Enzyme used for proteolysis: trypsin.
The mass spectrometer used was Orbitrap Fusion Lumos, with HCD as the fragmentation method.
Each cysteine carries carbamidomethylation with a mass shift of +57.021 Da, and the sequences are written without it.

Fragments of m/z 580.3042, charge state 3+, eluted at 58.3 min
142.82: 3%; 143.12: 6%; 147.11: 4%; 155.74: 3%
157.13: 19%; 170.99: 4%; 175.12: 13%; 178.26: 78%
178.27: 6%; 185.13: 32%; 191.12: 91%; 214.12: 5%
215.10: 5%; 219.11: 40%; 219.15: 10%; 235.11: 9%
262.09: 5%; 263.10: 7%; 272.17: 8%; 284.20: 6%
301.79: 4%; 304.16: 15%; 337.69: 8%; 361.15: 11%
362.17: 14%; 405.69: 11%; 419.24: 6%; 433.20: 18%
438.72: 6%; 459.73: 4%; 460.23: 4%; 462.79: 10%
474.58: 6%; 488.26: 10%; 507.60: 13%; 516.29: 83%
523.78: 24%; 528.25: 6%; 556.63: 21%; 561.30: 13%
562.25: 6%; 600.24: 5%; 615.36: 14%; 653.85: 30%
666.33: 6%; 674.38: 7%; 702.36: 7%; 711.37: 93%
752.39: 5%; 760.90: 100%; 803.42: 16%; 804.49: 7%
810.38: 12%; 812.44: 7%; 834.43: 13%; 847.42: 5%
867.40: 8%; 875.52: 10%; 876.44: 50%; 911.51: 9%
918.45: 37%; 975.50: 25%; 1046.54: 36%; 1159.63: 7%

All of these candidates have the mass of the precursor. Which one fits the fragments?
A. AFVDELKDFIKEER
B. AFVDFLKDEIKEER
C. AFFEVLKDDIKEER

Answer: B

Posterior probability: 99%
Peaks accounted for:
  175.12 y1
  191.12 a2
  215.10 int VD
  219.11 b2
  235.11 int DF-CO
  263.10 int DF
  304.16 y2
  337.69 y5²⁺
  362.17 int FVD
  433.20 b4
  459.73 y7²⁺
  460.23 b8-NH3²⁺
  474.58 y11³⁺
  507.60 y12³⁺
  523.78 y8²⁺
  556.63 y13³⁺
  561.30 y4
  653.85 b11²⁺
  674.38 y5
  702.36 y11-H2O²⁺
  711.37 y11²⁺
  752.39 y12-NH3²⁺
  760.90 y12²⁺
  803.42 y6
  834.43 y13²⁺
  918.45 y7
  1046.54 y8
  1159.63 y9